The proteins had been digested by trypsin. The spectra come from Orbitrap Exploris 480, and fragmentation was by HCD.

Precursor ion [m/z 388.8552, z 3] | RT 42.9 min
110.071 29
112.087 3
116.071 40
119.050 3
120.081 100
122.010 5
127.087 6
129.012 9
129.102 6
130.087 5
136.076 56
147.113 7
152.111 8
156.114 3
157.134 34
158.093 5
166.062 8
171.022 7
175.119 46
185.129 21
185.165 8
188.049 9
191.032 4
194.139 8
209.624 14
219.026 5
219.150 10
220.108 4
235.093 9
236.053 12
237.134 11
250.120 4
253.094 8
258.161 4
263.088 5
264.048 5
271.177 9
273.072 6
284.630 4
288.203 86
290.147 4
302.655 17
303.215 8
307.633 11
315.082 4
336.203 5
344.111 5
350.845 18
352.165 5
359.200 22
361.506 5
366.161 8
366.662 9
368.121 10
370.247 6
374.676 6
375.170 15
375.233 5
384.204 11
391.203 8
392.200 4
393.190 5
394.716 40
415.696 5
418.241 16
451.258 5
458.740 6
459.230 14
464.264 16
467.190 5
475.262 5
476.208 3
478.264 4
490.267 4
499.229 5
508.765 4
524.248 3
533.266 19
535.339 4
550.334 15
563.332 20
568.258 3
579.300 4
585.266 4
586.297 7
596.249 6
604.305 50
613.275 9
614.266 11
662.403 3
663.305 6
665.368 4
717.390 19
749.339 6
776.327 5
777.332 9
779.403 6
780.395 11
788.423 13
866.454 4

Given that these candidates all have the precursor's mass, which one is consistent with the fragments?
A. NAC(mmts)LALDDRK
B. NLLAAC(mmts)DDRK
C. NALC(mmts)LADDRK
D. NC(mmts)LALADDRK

D fits best. Matched fragment ions of the b and y series: 8 for A, 6 for B, 10 for C and 14 for D.

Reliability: almost certain
Annotation: 147.113 -> y1, 303.215 -> y2, 152.111 -> y2++, 418.241 -> y3, 209.624 -> y3++, 533.266 -> y4, 604.305 -> y5, 302.655 -> y5++, 717.390 -> y6, 359.200 -> y6++, 788.423 -> y7, 394.716 -> y7++, 451.258 -> y8++, 264.048 -> b2, 129.102 -> y1-H2O, 130.087 -> y1-NH3, 586.297 -> y5-H2O, 236.053 -> a2, 112.087 -> R-NH3 immonium